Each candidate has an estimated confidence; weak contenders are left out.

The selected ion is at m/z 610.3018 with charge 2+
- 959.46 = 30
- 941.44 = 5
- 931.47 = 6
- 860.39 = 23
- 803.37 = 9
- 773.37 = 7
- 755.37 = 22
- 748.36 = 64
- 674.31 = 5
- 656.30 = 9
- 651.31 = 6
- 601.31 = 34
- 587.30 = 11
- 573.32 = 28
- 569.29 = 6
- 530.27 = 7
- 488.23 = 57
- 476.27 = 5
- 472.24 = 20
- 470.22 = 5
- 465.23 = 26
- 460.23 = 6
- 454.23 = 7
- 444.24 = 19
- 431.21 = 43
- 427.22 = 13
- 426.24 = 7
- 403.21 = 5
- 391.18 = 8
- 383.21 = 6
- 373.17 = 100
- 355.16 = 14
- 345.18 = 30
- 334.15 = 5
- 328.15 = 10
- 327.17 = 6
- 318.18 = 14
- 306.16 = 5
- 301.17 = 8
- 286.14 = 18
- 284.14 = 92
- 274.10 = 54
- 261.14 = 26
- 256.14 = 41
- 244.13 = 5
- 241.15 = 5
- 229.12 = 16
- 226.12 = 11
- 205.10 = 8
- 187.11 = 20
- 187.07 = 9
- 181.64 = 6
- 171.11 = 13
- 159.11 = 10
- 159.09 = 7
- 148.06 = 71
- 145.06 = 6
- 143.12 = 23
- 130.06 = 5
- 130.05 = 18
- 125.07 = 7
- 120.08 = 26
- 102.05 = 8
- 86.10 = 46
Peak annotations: 148.06 y1 +E, 261.14 y2 +I, 465.23 y4 +FG, 651.31 y5 +W, 748.36 y6 +P, 187.11 b2 +VS, 244.13 b3 +G, 373.17 b4 +E, 472.24 b5 +V, 569.29 b6 +P, 755.37 b7 +W, 959.46 b9 +FG, 130.05 y1-H2O, 226.12 b3-H2O, 355.16 b4-H2O, 454.23 b5-H2O, 941.44 b9-H2O, 159.11 a2, 345.18 a4, 444.24 a5, 931.47 a9, 143.12 int(GI-CO), 145.06 int(SG), 171.11 int(GI), 187.07 int(GE), 205.10 int(FG), 229.12 int(EV), 256.14 int(PW-CO), 274.10 int(SGE), 284.14 int(PW), 286.14 int(GEV), 306.16 int(WF-CO), 334.15 int(WF), 383.21 int(VPW), 391.18 int(WFG), 431.21 int(PWF), 488.23 int(PWFG), 530.27 int(VPWF), 601.31 int(PWFGI), 86.10 L/I immonium, 102.05 E immonium, 120.08 F immonium, 159.09 W immonium
Proposed peptide: VSGEVPWFGIE (prob. 99%)
Chemical formula: C58H82N12O17
Calculated mass: 1218.5921 Da
Precursor mass error: -2.5 ppm
Intensity explained: 84%
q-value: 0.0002
Neutral mass: 1218.589 Da
Order taken from the database: V1-S2, F8-G9

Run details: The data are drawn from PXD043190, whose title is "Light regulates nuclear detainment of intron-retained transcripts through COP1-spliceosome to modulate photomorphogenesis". The sample was prepared from Arabidopsis thaliana. Sample details: genotype: DCS2 overexpression (YFP tag); treatment: immunoprecipitation bait DCS2 (YFP tag). The proteins underwent trypsin digestion. The instrument was Orbitrap Fusion, and the fragmentation method was HCD.